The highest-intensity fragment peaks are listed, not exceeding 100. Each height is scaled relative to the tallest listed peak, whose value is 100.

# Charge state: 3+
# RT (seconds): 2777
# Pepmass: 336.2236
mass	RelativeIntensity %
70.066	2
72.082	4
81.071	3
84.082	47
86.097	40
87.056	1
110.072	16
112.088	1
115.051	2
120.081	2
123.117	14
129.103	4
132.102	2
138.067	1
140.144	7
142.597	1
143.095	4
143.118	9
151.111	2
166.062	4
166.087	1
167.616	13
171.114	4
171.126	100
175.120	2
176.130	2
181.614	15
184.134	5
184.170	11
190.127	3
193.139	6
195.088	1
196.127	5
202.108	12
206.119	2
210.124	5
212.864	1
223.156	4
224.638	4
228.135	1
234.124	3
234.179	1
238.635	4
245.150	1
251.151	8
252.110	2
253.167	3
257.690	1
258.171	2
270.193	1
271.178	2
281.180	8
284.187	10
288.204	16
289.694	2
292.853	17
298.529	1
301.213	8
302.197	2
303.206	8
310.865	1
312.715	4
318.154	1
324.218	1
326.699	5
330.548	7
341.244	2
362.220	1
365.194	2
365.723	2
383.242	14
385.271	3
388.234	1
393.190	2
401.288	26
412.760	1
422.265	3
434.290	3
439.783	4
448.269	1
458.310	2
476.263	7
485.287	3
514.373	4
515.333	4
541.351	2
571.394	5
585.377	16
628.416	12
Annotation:
| m/z | ion |
|---|---|
| 132.10 | y1 +I |
| 288.20 | y2 +R |
| 401.29 | y3 +L |
| 514.37 | y4 +I |
| 257.69 | y4++ |
| 571.39 | y5 +G |
| 628.42 | y6 +G |
| 383.24 | y7++ +H |
| 439.78 | y8++ +L |
| 190.13 | b3++ +KLH |
| 270.19 | y2-H2O |
| 271.18 | y2-NH3 |
| 362.22 | b3-NH3 |
| 181.61 | b3-NH3++ |
| 210.12 | b4-NH3++ |
| 476.26 | b5-NH3 |
| 238.64 | b5-NH3++ |
| 330.55 | precursor-NH3+++ |
| 228.14 | int GGI |
| 252.11 | int HGG |
| 365.19 | int LHGG |
| 84.08 | immonium K-NH3 |
| 86.10 | immonium L/I |
| 110.07 | immonium H |
| 112.09 | immonium R-NH3 |
Interpretation: KLHGGILRI
Chance of being right: 99%
Bond coverage: 8 of 8
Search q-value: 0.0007
Protein match: Prolyl hydroxylase EGLN3 (EGLN3, Q9H6Z9)
Position in protein: 159-167
Neutral mass: 1005.649 Da

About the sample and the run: This sample is of Homo sapiens origin. Keep in mind that nobody digested this sample with a protease before measuring it. Fragmentation was carried out by HCD, with Q Exactive HF as the instrument.